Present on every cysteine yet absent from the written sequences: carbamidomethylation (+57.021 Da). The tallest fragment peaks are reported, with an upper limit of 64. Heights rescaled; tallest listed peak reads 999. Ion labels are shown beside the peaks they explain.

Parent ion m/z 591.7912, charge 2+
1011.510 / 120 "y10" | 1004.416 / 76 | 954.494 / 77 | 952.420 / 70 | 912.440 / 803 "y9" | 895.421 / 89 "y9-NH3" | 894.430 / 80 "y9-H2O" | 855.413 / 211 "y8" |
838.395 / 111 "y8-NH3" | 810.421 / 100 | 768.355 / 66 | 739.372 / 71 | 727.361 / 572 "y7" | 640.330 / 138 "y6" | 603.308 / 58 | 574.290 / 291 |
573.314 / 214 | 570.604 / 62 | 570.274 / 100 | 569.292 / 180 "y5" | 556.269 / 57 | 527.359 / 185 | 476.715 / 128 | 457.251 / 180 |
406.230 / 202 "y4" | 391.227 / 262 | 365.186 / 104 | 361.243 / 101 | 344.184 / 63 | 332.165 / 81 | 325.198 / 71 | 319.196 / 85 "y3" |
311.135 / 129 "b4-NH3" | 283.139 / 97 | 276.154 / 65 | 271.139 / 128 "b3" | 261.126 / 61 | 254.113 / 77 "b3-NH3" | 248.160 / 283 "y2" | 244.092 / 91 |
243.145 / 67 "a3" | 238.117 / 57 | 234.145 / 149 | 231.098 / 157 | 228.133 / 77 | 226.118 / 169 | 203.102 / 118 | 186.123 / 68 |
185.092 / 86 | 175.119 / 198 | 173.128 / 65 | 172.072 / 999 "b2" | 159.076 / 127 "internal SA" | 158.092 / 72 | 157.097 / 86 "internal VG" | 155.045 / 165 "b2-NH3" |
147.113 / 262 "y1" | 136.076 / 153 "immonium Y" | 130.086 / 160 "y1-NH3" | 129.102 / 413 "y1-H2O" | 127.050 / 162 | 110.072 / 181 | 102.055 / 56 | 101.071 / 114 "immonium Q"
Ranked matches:
* GNVGQSAYSATK 0.99
Modifications: none; Theoretical neutral mass: 1181.5677 Da; Error: +0.2 ppm; Matched intensity: 57%; Bonds covered: 10 of 11; Protein: 3-oxoacyl-[acyl-carrier-protein] reductase (Cbr4, Q91VT4); Taxon: Mus musculus; Neutral mass: 1181.568 Da

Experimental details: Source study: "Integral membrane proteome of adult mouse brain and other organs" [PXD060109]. This one is from Mus musculus. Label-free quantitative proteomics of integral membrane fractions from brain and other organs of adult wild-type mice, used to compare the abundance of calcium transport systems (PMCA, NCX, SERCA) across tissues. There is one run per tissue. Experimental condition: genotype: wild type; material: lung; extract: integral membrane fraction (carbonate-extracted); time: adult. Proteins were proteolysed with trypsin.